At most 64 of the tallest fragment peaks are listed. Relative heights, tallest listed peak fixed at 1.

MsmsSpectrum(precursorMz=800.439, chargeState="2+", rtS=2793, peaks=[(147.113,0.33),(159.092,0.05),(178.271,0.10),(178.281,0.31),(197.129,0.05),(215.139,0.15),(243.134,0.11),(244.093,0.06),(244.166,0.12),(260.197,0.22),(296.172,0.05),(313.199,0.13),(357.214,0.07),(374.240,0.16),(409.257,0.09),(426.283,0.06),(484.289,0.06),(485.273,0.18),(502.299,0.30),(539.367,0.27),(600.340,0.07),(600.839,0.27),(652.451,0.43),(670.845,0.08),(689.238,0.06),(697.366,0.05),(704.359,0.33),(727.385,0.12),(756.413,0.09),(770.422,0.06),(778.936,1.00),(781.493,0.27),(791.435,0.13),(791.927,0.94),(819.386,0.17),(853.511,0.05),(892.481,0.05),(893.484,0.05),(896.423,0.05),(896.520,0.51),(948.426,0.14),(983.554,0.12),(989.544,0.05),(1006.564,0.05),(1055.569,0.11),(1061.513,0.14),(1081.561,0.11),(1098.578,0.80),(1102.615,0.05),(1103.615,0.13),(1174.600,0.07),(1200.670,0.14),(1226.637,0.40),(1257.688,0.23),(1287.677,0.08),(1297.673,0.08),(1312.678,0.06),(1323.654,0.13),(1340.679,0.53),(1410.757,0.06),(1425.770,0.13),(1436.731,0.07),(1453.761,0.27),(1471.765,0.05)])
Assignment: [+43.0058]-LRILIEDSDQNLK - 0.85; something unlisted - 0.15
Modified residues: carbamylation on the N-terminus | Matched intensity: 71% | Bond coverage: 11 of 12 | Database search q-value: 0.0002
Assignments: 147.11 y1, 215.14 IE-CO internal, 243.13 IE internal, 244.09 DQ internal, 260.20 y2, 296.17 b2-NH3, 313.20 b2, 357.21 y3-NH3, 374.24 y3, 409.26 b3-NH3, 426.28 b3, 484.29 y4-H2O, 485.27 y4-NH3, 502.30 y4, 539.37 b4, 652.45 b5, 670.85 b11^2, 704.36 y6, 727.39 b12^2, 781.49 b6, 791.44 precursor-H2O^2, 791.93 precursor-NH3^2, 819.39 y7, 896.52 b7, 948.43 y8, 983.55 b8, 1061.51 y9, 1081.56 b9-NH3, 1098.58 b9, 1174.60 y10, 1226.64 b10, 1287.68 y11, 1312.68 a11, 1323.65 b11-NH3, 1340.68 b11, 1425.77 y12-H2O, 1436.73 b12-NH3, 1453.76 b12

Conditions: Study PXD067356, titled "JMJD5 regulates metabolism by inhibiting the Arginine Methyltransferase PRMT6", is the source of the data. Species listed for the study: Homo sapiens and Mus musculus. Experimental condition: genotype: JMJD5 wild type. The sample was digested using trypsin. Fragmentation was carried out by HCD, with Orbitrap Fusion Lumos as the instrument.